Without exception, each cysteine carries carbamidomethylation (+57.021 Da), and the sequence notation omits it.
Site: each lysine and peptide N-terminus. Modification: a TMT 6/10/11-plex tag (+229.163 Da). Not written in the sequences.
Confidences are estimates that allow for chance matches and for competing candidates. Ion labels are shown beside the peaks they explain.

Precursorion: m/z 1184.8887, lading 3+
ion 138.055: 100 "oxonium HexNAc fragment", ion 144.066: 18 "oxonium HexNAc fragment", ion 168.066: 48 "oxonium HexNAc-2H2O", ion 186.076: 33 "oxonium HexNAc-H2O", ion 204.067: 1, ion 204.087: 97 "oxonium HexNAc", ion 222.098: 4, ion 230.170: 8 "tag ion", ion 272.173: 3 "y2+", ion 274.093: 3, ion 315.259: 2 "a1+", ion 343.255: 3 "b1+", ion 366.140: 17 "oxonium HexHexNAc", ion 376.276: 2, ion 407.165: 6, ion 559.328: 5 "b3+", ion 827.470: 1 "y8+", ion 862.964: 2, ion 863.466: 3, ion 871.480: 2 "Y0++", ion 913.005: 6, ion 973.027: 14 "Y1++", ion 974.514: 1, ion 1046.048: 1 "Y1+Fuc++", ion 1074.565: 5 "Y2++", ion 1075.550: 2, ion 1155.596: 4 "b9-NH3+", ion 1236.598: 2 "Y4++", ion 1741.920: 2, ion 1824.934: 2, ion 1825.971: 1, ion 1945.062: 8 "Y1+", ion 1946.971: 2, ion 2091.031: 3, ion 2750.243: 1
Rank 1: ITDIEN(HexNAc5Hex4Fuc1)GSLANIPR picked at isotope +1
Posterior probability: 90%
Other possibilities: -
PTMs: an N-glycan of composition HexNAc5Hex4Fuc1 on N6
Elemental formula: C142[13C]4H244N25[15N]O74
Intensity explained: 90%
Cleavages seen: 4 of 13
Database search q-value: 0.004
Protein: Asporin (ASPN, Q9BXN1)
Position in protein: 277-290
Neutral mass: 3551.644 Da (M+1 peak)
Stretches of unproven order: T2-D3, I4-N6, G7-I12, P13-R14

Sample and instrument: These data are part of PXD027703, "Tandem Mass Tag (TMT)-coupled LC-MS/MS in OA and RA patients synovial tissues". Organism(s): Homo sapiens. Conditions of this sample: run type: fraction series; material: synovial tissue; mixed groups: rheumatoid arthritis pools and osteoarthritis pools; extract: high pH reversed-phase peptide fraction. Enzyme: trypsin. Tandem mass spectra were obtained on Q Exactive by means of HCD fragmentation.